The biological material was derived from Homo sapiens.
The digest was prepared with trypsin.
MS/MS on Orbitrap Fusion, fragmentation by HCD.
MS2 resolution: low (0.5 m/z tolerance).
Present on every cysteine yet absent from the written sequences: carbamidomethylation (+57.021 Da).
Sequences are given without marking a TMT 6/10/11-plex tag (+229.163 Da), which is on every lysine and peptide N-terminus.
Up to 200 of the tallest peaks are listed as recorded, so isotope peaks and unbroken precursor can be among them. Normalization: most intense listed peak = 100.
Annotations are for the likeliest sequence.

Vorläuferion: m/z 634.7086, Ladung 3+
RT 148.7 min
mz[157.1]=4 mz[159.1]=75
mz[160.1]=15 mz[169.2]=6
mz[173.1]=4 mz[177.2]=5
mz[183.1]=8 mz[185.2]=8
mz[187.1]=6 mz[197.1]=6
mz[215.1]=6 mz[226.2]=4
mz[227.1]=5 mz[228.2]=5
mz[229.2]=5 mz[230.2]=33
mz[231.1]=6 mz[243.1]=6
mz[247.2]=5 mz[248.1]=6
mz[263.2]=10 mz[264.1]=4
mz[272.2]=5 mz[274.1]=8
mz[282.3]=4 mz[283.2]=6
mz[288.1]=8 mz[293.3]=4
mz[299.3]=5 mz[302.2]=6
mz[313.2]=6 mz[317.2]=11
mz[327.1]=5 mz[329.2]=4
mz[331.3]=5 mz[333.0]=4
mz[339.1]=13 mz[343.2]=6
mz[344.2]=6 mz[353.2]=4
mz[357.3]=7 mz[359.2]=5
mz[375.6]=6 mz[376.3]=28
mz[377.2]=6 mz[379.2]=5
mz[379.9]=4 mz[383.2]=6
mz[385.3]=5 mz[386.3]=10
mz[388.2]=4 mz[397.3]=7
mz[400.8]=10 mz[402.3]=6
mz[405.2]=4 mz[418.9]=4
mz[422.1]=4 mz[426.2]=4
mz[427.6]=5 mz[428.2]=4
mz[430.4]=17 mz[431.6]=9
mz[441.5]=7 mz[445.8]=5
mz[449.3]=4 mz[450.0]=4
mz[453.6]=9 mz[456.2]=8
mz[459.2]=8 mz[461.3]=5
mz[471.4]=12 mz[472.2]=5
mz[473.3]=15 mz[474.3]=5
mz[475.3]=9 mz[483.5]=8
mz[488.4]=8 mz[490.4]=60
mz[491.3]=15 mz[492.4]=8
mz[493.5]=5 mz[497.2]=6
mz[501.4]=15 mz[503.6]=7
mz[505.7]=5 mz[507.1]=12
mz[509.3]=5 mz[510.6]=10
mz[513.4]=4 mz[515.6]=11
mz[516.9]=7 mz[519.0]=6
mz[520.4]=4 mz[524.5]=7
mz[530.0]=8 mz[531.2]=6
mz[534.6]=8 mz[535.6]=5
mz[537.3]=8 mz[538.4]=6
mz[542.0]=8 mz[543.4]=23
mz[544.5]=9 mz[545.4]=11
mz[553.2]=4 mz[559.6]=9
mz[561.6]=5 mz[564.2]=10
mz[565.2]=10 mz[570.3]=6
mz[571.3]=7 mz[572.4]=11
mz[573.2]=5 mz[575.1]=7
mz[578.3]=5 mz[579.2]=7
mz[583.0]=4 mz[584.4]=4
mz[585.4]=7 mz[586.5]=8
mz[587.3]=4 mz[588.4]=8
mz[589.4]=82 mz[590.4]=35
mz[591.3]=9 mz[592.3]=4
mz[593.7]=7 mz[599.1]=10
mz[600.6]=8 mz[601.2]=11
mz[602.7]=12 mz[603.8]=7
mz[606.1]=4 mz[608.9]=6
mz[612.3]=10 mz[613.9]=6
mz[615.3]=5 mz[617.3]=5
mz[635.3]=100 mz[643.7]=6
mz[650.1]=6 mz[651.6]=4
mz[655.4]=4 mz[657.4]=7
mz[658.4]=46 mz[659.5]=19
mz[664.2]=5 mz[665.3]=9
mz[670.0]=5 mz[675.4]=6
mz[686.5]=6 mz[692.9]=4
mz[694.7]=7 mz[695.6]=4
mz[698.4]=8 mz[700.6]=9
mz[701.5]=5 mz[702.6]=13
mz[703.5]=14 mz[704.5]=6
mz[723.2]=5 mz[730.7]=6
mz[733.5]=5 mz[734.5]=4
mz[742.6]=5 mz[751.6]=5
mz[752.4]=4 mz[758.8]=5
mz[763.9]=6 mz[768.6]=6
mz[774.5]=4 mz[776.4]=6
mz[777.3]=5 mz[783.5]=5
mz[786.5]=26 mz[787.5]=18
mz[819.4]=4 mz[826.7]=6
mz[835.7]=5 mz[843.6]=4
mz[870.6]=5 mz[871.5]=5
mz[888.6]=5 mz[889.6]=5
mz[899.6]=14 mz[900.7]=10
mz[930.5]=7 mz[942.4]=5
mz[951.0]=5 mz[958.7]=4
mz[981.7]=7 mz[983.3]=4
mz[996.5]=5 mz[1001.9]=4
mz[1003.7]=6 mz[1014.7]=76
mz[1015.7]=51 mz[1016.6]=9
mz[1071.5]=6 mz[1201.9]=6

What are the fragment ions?
- 376.3: y(1)
- 490.4: y(2)
- 589.4: y(3)
- 702.6: y(4)
- 888.6: y(5)
- 1003.7: y(6)
- 317.2: b(1)
- 430.4: b(2)
- 543.4: b(3)
- 658.4: b(4)
- 786.5: b(5)
- 899.6: b(6)
- 1014.7: b(7)
- 601.2: b(8)++
- 657.4: b(9)++
- 441.5: b(6)-H2O++
- 159.1: W immonium
- 377.2: y(1) M+1
- 491.3: y(2) M+1
- 544.5: b(3) M+1
- 590.4: y(3) M+1
- 659.5: b(4) M+1
- 900.7: b(6) M+1
- 1015.7: b(7) M+1

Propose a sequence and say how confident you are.
SILDQLDWIVNK (very strong, 99%)

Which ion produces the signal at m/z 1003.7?
m/z 1003.7 is due to y(6), that is, the last 6 residues (DWIVNK), charge 1+.

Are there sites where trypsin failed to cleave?
None present.